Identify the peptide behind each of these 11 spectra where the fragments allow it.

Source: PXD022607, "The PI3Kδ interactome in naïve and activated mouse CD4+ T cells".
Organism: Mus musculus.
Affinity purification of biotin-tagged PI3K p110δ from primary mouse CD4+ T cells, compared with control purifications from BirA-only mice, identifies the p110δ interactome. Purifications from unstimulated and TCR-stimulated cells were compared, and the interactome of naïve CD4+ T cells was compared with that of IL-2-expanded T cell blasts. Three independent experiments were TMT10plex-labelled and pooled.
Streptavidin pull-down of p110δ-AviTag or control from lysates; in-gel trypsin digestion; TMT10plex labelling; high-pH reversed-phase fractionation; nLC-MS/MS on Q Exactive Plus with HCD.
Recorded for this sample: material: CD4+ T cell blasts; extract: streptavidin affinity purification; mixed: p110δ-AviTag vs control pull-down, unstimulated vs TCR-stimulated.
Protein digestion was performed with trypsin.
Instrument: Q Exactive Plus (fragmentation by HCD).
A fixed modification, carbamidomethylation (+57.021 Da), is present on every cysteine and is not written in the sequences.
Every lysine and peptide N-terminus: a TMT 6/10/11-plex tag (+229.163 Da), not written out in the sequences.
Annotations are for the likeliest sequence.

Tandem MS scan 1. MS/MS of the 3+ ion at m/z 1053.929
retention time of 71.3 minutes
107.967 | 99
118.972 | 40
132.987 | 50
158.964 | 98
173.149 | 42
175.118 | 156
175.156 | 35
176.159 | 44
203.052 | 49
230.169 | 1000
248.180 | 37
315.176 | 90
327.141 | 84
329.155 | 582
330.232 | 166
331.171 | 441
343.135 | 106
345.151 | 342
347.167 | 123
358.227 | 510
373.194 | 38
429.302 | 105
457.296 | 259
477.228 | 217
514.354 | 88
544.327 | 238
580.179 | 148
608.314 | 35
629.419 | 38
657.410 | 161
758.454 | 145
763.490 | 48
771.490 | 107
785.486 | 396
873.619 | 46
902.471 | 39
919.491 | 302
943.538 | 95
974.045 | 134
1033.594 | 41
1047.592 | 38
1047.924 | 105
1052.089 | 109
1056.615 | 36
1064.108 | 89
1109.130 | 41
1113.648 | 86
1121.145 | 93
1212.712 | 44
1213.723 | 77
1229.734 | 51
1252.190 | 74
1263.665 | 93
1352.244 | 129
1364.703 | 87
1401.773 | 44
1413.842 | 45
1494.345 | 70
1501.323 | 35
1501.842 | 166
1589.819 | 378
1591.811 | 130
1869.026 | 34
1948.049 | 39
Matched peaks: 175.118 (y1), 230.169 (whole tag), 330.232 (a1), 358.227 (b1), 429.302 (a2), 457.296 (b2), 514.354 (int GVK), 544.327 (b3), 608.314 (y5), 629.419 (a4), 657.410 (b4), 758.454 (b5), 785.486 (b11(2+)), 902.471 (y8-NH3), 919.491 (y8), 943.538 (b7), 974.045 (y16(2+)), 1047.592 (precursor-H2O(3+)), 1047.924 (precursor-NH3(3+)), 1052.089 (y18(2+)), 1056.615 (b8), 1064.108 (b17(2+)), 1113.648 (b9), 1212.712 (b10), 1213.723 (b10 iso1), 1263.665 (y12), 1364.703 (y13), 1589.819 (y15)
Match: QVSITGQLGVKPQTGSSIPLTATNFR with an M+1 precursor (90%)
Neutral mass: 3158.765 Da (M+1 peak); Residues whose order the peaks leave open: G6-Q7, P12-Q13, G15-S17, P19-T21, A22-F25

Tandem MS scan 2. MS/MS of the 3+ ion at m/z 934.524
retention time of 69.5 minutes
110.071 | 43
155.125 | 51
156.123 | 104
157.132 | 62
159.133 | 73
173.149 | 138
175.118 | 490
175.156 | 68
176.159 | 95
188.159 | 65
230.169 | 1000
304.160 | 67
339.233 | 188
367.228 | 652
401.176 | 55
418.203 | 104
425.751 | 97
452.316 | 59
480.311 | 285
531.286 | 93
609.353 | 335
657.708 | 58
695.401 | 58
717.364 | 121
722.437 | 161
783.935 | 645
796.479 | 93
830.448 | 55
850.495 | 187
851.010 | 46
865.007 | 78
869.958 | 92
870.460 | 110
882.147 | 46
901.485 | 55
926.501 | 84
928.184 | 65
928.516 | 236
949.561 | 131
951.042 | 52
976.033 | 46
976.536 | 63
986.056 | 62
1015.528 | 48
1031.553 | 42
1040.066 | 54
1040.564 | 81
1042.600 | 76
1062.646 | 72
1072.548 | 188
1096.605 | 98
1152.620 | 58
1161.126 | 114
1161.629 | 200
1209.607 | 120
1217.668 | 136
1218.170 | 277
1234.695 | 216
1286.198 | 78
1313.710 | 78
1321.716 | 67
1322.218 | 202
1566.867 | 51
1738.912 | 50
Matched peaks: 110.071 (Imm-H), 175.118 (y1), 230.169 (whole tag), 304.160 (y2), 339.233 (a1), 367.228 (b1), 401.176 (y3-NH3), 418.203 (y3), 425.751 (b5(2+)), 452.316 (a2), 480.311 (b2), 531.286 (y4), 609.353 (b3), 717.364 (y5), 722.437 (b4), 783.935 (y11(2+)), 796.479 (b10(2+)), 830.448 (y6), 850.495 (b5), 865.007 (b11(2+)), 869.958 (y13(2+)), 870.460 (y13(2+) iso1), 901.485 (y7), 926.501 (y14(2+)), 928.184 (precursor-H2O(3+)), 928.516 (precursor-NH3(3+)), 949.561 (b6), 976.033 (y15(2+)), 976.536 (y15(2+) iso1), 986.056 (b14(2+)), 1015.528 (y8), 1031.553 (y16-NH3(2+)), 1040.066 (y16(2+)), 1040.564 (y16(2+) iso1), 1042.600 (b15(2+)), 1062.646 (b7), 1072.548 (y9), 1096.605 (y17(2+)), 1152.620 (y18-NH3(2+)), 1161.126 (y18(2+)), 1161.629 (y18(2+) iso1), 1209.607 (y10), 1217.668 (y19(2+)), 1218.170 (y19(2+) iso1), 1234.695 (b9), 1566.867 (y11), 1738.912 (y13)
Match: HIEIQVLGDKHGNALWLNER with an M+1 precursor (99%)
Neutral mass: 2800.550 Da (M+1 peak); Residues whose order the peaks leave open: G8-D9

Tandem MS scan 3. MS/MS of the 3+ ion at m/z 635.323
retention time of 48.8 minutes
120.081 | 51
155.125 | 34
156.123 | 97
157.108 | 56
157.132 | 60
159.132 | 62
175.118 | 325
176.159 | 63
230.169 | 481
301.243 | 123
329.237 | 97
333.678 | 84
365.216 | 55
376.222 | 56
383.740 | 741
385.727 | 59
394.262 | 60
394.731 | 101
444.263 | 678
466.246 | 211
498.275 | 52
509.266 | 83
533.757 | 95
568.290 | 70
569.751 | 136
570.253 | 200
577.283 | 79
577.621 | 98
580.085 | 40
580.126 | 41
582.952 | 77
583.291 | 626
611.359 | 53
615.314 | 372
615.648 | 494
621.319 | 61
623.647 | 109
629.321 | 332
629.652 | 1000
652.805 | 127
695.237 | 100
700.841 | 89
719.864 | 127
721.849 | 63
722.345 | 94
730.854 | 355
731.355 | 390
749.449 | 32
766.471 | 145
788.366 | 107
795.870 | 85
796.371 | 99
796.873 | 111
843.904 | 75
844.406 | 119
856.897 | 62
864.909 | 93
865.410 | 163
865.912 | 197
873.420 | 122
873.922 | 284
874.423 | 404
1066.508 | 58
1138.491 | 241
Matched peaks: 120.081 (Imm-F), 157.108 (y1-H2O), 175.118 (y1), 230.169 (whole tag), 301.243 (a1), 329.237 (b1), 383.740 (y4(2+)), 444.263 (b2), 498.275 (y6(2+)), 629.321 (precursor-H2O(3+)), 629.652 (precursor-NH3(3+)), 721.849 (y9-H2O(2+)), 722.345 (y9-NH3(2+)), 730.854 (y9(2+)), 731.355 (y9(2+) iso1), 749.449 (y4-NH3), 766.471 (y4), 788.366 (y10(2+)), 1138.491 (b7)
Match: VDWQENDFSKR + a sodium ion in place of a proton (+21.982 Da) (site open) (90%)
Neutral mass: 1902.947 Da

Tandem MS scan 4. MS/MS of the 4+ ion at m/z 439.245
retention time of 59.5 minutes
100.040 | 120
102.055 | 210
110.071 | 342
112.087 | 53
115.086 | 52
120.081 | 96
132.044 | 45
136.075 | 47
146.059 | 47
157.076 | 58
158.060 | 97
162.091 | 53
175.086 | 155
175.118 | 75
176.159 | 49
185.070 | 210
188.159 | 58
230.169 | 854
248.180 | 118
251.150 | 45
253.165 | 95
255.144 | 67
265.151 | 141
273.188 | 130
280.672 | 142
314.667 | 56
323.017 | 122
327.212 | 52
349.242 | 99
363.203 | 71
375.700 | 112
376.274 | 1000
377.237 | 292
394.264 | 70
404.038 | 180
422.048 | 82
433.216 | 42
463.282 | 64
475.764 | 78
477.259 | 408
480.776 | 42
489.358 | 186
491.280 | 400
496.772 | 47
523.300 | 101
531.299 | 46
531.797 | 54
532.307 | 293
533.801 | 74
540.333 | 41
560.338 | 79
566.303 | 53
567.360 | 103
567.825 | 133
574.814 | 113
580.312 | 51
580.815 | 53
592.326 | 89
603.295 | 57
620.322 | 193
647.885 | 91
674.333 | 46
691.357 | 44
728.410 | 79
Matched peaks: 102.055 (Imm-E), 112.087 (Imm-R-NH3), 120.081 (Imm-F), 230.169 (whole tag), 349.242 (a1), 376.274 (y1), 377.237 (b1), 463.282 (a2), 475.764 (y5(2+)), 480.776 (b6(2+)), 491.280 (b2), 523.300 (y6-H2O(2+)), 532.307 (y6(2+)), 560.338 (y2-H2O), 567.825 (y7(2+)), 592.326 (a3), 603.295 (b3-NH3), 620.322 (b3), 674.333 (b4-NH3), 691.357 (b4)
Match: FNEALRESW(+15.99)K (70%)
Neutral mass: 1752.951 Da

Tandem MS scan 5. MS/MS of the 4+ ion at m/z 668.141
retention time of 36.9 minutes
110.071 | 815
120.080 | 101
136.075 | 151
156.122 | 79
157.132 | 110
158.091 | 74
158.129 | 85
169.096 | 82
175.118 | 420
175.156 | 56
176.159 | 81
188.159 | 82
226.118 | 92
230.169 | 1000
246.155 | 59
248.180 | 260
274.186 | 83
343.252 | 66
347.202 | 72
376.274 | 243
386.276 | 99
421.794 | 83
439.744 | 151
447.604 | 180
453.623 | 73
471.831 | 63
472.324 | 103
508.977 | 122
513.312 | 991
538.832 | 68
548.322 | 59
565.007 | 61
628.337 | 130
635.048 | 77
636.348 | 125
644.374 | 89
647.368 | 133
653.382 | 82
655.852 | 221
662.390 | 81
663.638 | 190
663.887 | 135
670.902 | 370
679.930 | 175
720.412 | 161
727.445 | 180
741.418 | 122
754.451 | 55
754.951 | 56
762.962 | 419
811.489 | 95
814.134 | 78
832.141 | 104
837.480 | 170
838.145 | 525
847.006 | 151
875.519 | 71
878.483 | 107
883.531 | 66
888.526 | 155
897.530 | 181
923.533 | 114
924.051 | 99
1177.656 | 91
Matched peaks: 110.071 (Imm-H), 158.091 (y1-NH3), 175.118 (y1), 230.169 (whole tag), 439.744 (y7(2+)), 513.312 (y4), 628.337 (y5), 741.418 (y6), 878.483 (y7)
Match: RHQ(+0.98)KVVEIAPATHLDPQLR with an M+2 precursor (55%) or RHQKVVEIAPATHLDPQLR with an M+3 precursor (25%)
The 1 Da shift has two readings: isotope or deamidation.
Neutral mass: 2668.535 Da (M+2 peak)

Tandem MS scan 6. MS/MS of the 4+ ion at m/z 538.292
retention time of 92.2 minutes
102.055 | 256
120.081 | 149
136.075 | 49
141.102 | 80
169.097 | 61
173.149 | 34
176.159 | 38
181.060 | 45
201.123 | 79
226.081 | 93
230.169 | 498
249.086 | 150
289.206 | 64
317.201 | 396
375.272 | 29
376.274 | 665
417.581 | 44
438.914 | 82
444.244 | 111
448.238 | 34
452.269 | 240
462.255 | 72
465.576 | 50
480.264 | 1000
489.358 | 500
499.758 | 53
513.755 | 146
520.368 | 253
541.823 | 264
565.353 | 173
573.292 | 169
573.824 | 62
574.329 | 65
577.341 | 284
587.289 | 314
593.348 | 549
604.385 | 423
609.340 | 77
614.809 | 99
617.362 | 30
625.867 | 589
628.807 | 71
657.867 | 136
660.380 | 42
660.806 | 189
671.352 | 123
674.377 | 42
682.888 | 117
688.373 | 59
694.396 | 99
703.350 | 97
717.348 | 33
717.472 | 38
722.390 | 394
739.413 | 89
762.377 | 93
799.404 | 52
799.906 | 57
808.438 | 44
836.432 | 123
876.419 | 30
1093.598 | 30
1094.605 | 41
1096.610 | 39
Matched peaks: no ion series assigned
Match: no reliable match
Neutral mass: 2149.139 Da

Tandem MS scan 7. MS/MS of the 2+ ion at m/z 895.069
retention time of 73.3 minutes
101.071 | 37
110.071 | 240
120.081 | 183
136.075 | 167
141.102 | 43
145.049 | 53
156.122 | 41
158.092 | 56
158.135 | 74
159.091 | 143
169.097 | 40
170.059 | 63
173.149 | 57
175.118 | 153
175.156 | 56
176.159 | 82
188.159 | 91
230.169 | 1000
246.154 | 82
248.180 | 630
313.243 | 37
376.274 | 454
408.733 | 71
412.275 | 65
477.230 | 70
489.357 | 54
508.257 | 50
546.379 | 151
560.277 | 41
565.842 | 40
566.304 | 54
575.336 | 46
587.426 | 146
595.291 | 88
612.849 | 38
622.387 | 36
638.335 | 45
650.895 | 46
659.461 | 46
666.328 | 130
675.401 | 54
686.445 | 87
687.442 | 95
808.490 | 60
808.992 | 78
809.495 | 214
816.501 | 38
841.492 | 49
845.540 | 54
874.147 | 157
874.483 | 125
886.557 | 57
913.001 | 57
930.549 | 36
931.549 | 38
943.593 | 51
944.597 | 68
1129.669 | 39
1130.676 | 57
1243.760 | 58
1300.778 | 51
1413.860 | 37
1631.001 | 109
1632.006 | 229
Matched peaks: 159.091 (Imm-W), 230.169 (whole tag), 376.274 (y1), 489.357 (y2), 546.379 (y3), 587.426 (b1), 659.461 (y4), 845.540 (y5), 943.593 (b4), 944.597 (b4 iso1), 1129.669 (b5), 1130.676 (b5 iso1)
Match: KINEWLGIK with an M+1 precursor (99%)
Neutral mass: 1788.123 Da (M+1 peak); Residues whose order the peaks leave open: I2-E4

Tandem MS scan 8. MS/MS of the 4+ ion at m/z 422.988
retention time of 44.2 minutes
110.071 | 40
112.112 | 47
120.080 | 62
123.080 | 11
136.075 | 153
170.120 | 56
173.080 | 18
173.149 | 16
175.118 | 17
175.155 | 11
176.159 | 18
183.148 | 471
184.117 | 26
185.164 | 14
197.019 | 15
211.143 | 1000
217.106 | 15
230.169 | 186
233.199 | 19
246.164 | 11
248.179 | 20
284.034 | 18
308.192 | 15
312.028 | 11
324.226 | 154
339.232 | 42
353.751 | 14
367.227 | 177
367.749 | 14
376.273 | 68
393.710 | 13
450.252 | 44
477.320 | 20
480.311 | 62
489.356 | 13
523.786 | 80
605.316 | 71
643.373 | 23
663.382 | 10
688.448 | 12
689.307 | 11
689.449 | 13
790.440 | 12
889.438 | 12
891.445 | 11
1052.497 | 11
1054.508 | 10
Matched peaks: 110.071 (Imm-H), 120.080 (Imm-F), 136.075 (Imm-Y), 184.117 (b1(2+)), 230.169 (whole tag), 339.232 (a1), 367.227 (b1), 376.273 (y1), 393.710 (y5(2+)), 450.252 (y6(2+)), 477.320 (y2), 480.311 (b2), 523.786 (y7(2+)), 605.316 (y8(2+)), 643.373 (b3), 790.440 (b4)
Match: HIYFITGETK + a sodium ion in place of a proton (+21.982 Da) (site open) (90%)
Neutral mass: 1687.923 Da

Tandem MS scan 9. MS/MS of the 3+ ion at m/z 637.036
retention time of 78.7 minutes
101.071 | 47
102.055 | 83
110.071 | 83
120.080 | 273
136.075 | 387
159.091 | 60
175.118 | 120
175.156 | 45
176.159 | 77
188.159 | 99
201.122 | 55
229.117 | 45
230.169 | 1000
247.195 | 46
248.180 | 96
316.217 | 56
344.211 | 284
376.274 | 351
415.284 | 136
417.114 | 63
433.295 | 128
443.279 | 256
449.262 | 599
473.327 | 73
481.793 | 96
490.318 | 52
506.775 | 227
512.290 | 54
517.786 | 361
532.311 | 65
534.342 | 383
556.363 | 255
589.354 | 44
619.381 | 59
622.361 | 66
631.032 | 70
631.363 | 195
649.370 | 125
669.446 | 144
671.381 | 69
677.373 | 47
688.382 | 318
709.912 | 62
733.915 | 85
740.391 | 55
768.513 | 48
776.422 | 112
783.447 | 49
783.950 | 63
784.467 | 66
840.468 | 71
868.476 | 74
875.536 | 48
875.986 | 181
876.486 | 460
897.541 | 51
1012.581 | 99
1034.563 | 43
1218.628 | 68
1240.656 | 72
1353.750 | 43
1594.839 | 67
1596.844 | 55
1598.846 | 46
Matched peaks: 102.055 (Imm-E), 230.169 (whole tag), 316.217 (a1), 344.211 (b1), 376.274 (y1), 415.284 (a2), 433.295 (y2), 443.279 (b2), 506.775 (y7(2+)), 534.342 (y3), 556.363 (b3), 631.032 (precursor-H2O(3+)), 631.363 (precursor-NH3(3+)), 649.370 (y4), 669.446 (b4), 677.373 (y10(2+)), 733.915 (y11(2+)), 768.513 (b5), 783.447 (y12(2+)), 783.950 (y12(2+) iso1), 875.536 (y6), 1034.563 (b7), 1240.656 (y9)
Match: NVLIVEDIIDTGK and a sodium ion in place of a proton (+21.982 Da), position not fixed by the fragments (90%)
Neutral mass: 1908.086 Da

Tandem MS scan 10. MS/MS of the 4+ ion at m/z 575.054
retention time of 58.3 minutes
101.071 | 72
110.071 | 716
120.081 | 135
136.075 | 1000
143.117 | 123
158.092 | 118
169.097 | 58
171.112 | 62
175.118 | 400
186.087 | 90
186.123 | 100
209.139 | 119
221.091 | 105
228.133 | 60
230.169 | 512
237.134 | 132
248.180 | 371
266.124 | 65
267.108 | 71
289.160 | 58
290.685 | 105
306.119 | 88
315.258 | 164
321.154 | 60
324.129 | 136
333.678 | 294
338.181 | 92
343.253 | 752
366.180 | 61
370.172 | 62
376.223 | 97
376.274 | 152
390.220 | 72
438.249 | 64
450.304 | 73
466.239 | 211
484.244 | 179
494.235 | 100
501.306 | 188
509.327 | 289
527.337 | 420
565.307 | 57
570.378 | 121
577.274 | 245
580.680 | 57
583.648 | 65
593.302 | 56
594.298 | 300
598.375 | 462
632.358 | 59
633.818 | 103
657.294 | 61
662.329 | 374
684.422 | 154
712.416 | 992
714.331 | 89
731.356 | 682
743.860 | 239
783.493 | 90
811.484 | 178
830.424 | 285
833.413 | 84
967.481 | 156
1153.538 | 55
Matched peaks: 101.071 (Imm-Q), 110.071 (Imm-H), 136.075 (Imm-Y), 143.117 (int GL-CO), 158.092 (y1-NH3), 171.112 (int GL), 175.118 (y1), 186.087 (int AN), 209.139 (int HV-CO), 221.091 (int YG), 228.133 (int GLG), 230.169 (whole tag), 237.134 (int HV), 266.124 (int HQ), 267.108 (int EH), 306.119 (int GEH-H2O), 315.258 (a1), 321.154 (y2-NH3), 324.129 (int GEH), 338.181 (y2), 343.253 (b1), 366.180 (y5(2+)), 370.172 (int PSAN), 466.239 (y3), 484.244 (y7(2+)), 509.327 (b3-H2O), 527.337 (b3), 570.378 (a4), 577.274 (y9(2+)), 594.298 (y4), 598.375 (b4), 633.818 (y10(2+)), 662.329 (y11(2+)), 684.422 (a5), 712.416 (b5), 714.331 (y5-NH3), 731.356 (y5), 743.860 (y12(2+)), 783.493 (a6), 811.484 (b6), 830.424 (y6), 967.481 (y7), 1153.538 (y9)
Match: LPSANVYGLGEHVHQQYR (99%)
Neutral mass: 2296.187 Da; Cleavage: one end was not made by the enzyme; Residues whose order the peaks leave open: P2-S3, G10-E11

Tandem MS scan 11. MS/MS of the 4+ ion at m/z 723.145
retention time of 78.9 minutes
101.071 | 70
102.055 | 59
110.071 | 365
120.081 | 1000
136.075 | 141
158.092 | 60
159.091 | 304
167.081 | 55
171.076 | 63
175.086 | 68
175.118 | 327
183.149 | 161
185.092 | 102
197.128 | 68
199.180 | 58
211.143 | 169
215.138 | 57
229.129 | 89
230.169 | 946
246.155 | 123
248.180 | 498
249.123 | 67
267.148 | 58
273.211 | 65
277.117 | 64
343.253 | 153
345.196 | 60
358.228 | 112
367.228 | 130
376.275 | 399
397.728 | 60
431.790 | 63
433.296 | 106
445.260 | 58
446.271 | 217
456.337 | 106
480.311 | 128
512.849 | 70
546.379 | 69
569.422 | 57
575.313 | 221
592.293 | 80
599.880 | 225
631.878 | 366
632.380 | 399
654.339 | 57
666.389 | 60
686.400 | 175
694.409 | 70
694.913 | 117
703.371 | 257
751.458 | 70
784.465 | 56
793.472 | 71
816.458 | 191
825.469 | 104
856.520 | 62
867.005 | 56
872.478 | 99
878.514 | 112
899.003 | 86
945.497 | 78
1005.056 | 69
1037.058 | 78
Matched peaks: 101.071 (Imm-Q), 102.055 (Imm-E), 120.081 (Imm-F), 158.092 (y1-NH3), 175.118 (y1), 229.129 (y2-NH3), 230.169 (whole tag), 246.155 (y2), 358.228 (b1), 445.260 (b2), 446.271 (y4), 575.313 (y5), 592.293 (b3), 631.878 (b7(2+)), 632.380 (b7(2+) iso1), 703.371 (y6), 816.458 (y7), 945.497 (y8)
Match: QSM(+15.99)VTLKPSTTFFELQESIAR with an M+2 precursor (99%)
Neutral mass: 2888.551 Da (M+2 peak); Residues whose order the peaks leave open: V4-K7, P8-F13, S18-I19